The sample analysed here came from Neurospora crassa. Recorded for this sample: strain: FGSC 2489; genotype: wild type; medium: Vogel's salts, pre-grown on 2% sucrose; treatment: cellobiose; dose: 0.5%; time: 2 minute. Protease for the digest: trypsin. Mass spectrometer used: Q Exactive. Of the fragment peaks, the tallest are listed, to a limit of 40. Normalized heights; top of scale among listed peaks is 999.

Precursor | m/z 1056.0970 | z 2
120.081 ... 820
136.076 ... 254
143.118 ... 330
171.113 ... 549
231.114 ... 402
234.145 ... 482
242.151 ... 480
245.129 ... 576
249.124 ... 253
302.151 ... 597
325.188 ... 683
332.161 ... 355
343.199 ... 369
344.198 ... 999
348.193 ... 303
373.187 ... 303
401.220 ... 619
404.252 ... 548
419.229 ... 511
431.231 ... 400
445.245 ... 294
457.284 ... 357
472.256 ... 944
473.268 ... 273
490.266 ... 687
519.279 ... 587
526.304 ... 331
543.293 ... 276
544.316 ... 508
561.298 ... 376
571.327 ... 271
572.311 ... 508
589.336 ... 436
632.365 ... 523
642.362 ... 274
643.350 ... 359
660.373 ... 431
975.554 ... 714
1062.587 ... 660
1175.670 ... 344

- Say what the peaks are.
  234.145 (y2), 404.252 (y4), 519.279 (y5), 632.365 (y6), 975.554 (y9), 1062.587 (y10), 1175.670 (y11), 171.113 (b2), 419.229 (b4), 490.266 (b5), 589.336 (b6), 660.373 (b7), 401.220 (b4-H2O), 472.256 (b5-H2O), 571.327 (b6-H2O), 642.362 (b7-H2O), 143.118 (a2), 231.114 (internal-FT-H2O), 242.151 (internal-AVA), 245.129 (internal-PF), 249.124 (internal-FT), 332.161 (internal-SPF), 343.199 (internal-TAVA), 344.198 (internal-PFV), 348.193 (internal-VFT), 431.231 (internal-SPFV), 445.245 (internal-LSPF), 457.284 (internal-PFVI), 572.311 (internal-PFVID), 643.350 (internal-PFVIDA), 120.081 (Imm-F), 136.076 (Imm-Y)

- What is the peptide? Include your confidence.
  #1 AVFTAVALYLSPFVIDAVSK (confidence 0.99)

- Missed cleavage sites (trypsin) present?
  No site was missed.

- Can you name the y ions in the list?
  y2, y4, y5, y6, y9, y10 and y11.

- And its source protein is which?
  Outer mitochondrial membrane translocase 5 (tom5, Q7SG90), residues 29 to 48.

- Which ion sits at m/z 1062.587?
  m/z: 1062.587 | Ion: y10 | Description: the last 10 residues (SPFVIDAVSK), charge 1+